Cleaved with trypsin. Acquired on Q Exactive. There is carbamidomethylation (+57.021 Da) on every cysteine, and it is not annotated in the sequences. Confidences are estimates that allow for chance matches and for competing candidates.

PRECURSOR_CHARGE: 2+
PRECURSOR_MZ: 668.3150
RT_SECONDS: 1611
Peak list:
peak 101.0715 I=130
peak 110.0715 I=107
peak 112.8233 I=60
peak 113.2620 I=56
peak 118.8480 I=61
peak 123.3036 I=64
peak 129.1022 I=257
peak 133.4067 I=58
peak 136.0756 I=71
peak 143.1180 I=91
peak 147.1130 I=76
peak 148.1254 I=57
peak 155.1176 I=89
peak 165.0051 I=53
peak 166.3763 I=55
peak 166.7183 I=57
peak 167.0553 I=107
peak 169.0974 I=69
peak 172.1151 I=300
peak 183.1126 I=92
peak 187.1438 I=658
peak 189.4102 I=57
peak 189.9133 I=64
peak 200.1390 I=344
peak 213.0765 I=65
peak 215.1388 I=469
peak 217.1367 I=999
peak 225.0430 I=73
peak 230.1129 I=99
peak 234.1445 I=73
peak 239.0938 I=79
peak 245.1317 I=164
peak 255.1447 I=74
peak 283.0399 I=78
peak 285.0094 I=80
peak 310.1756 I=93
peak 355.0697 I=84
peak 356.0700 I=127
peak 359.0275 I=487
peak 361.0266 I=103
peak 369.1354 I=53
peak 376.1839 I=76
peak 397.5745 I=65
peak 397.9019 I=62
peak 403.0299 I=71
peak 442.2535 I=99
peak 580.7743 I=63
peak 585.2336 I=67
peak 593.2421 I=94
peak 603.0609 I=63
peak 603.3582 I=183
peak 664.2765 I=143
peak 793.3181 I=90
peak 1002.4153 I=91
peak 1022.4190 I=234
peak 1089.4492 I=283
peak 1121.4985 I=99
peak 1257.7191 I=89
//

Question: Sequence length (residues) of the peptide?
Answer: Length: 12 residues.

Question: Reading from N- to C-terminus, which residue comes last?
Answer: K (lysine).

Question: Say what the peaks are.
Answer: 147.1130 -> y1 +K, 234.1445 -> y2 +S, 593.2421 -> y5 +DED, 664.2765 -> y6 +A, 793.3181 -> y7 +E, 1022.4190 -> y9 +TQ, 1121.4985 -> y10 +V, 215.1388 -> b2 +TL, 129.1022 -> y1-H2O, 187.1438 -> a2, 101.0715 -> imm. Q

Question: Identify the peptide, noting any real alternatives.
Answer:
- TLVTQEADEDSK 99%

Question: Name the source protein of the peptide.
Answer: Small ribosomal subunit protein mS31 (mrps31, A0A671YGW2), residues 117 to 128.

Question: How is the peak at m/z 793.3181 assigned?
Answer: That peak, m/z 793.3181, is y7: the last 7 residues (EADEDSK), charge 1+.